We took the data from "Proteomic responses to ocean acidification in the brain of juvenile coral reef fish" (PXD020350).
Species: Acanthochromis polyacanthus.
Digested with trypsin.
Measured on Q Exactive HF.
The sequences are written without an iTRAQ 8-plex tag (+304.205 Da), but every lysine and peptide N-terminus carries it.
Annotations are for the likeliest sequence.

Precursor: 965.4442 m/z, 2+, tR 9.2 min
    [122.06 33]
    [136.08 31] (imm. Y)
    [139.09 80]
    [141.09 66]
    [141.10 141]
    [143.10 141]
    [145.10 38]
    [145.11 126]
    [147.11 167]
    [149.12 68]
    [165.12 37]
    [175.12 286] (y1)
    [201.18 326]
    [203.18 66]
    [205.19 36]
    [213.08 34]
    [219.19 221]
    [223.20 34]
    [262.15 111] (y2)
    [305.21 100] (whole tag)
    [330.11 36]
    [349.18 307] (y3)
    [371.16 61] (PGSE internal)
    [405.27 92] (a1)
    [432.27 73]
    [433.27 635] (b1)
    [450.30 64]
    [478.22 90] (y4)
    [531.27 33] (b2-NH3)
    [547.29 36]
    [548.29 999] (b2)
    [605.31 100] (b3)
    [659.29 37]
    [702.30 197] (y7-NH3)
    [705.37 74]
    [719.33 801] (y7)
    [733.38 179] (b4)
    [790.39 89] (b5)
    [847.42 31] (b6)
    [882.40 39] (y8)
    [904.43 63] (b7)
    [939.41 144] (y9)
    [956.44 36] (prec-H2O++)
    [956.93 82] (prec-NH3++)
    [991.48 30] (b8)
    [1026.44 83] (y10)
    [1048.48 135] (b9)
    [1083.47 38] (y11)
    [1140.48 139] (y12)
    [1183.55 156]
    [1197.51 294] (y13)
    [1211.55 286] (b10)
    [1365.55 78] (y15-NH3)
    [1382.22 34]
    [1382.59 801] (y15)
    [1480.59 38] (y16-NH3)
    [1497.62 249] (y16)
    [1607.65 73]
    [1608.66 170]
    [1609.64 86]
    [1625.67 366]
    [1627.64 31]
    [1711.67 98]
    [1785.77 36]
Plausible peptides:
1. QDGQGGGSGYPGSESSR | very strong
Molecular formula: C70[13C]7H120N25[15N]O32
Explained intensity: 69%
Residues the ladder does not order: P11-S13